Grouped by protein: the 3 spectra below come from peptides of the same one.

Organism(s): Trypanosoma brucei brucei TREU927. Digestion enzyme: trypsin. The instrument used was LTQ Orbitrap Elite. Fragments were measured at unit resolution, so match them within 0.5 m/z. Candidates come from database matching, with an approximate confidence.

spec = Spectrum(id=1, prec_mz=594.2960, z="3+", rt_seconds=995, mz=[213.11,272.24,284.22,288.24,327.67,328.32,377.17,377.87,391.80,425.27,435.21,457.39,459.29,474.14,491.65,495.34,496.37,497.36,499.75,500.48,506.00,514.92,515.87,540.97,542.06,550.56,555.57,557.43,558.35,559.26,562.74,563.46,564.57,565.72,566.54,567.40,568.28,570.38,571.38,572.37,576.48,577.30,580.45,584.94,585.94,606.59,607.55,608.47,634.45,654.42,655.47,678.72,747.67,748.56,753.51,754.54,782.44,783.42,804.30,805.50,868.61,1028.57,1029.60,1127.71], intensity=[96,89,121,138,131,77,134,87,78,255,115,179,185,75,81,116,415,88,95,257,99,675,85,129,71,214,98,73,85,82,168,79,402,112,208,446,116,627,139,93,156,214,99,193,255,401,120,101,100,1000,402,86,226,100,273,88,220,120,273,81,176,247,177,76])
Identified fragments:
mz,ion
654.42,y6
514.92,b9^2
570.38,b5
567.40,y5
496.37,y4
655.47,y6 isotope
564.57,b10^2
606.59,y11^2
753.51,y7
500.48,y9^2
425.27,y3
1028.57,b9
747.67,b14^2 or y14-H2O^2
782.44,b7
457.39,b8^2
1029.60,b9 isotope
868.61,y8
571.38,b5 isotope
288.24,y2
284.22,y5^2 or y8-H2O^3
783.42,b7 isotope
568.28,y5 isotope
634.45,b12-H2O^2
497.36,y4 isotope
754.54,y7 isotope
391.80,b7^2
1127.71,b10
Putative peptide: LRQGDPDMDVSAAHIR
Reliability: 99%

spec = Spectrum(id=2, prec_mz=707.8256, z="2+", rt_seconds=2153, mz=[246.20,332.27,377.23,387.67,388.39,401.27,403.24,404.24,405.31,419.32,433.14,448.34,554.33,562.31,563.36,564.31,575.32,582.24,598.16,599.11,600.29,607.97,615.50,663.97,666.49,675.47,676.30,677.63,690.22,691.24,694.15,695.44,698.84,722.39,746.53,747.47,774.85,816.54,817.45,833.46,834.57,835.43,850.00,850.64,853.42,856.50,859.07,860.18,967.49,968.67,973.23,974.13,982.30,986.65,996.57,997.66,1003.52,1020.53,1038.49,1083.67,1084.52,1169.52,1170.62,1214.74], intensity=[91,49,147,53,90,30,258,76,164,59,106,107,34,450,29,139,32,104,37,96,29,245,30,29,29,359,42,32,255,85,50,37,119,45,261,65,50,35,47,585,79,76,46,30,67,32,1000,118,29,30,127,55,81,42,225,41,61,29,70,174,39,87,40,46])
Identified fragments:
mz,ion
833.46,y8
562.31,y5
675.47,y6
746.53,y7
607.97,y11^2
996.57,y9
1083.67,y10
377.23,y3
564.31,b5-H2O
698.84,p-H2O^2
448.34,y4
582.24,b5
246.20,y2
1169.52,b11
834.57,y8 isotope
1038.49,b10
853.42,b8
747.47,y7 isotope
419.32,b4
332.27,b3
1214.74,y11
722.39,b7-H2O
676.30,y6 isotope
997.66,y9 isotope
1170.62,b11 isotope
1084.52,y10 isotope
816.54,y8-NH3
554.33,a5
401.27,b4-H2O
563.36,y5 isotope
1020.53,b10-H2O
967.49,b9
Putative peptide: AEMSYSALNAMAR
Reliability: 99%

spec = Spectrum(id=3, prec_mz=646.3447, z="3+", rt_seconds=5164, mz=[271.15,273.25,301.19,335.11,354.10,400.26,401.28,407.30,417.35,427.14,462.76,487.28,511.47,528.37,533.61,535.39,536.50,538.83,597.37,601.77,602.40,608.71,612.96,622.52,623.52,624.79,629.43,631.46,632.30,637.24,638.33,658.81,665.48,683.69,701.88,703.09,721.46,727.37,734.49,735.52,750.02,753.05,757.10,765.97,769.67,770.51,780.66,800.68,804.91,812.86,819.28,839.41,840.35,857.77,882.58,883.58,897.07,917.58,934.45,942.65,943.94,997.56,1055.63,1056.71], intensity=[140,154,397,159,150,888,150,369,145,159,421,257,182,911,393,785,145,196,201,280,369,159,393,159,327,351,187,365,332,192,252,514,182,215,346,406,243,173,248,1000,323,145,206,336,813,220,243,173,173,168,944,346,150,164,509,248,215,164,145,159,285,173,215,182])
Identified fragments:
mz,ion
735.52,y7
819.28,y16^2
528.37,b10^2
400.26,b3
769.67,y15^2
535.39,y5
658.81,b12^2
882.58,y8
462.76,b9-H2O^2
301.19,b2
407.30,y3
701.88,b13^2
839.41,b16^2
765.97,b15^2
601.77,b11^2
883.58,y8 isotope
1055.63,b10
757.10,b15-H2O^2
1056.71,b10 isotope
622.52,y6
273.25,a2
401.28,b3 isotope
536.50,y5 isotope
Putative peptide: NWVPDASTALFLSGAFLK
Reliability: 99%

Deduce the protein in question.
Kinetoplast polyadenylation/uridylation factor 1 (10C8.390, Q587F7).

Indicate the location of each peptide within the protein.
LRQGDPDMDVSAAHIR (352-367), AEMSYSALNAMAR (921-933), NWVPDASTALFLSGAFLK (955-972).

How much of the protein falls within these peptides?
Of the 1003 residues in the protein, the peptides cover 47, or 5%.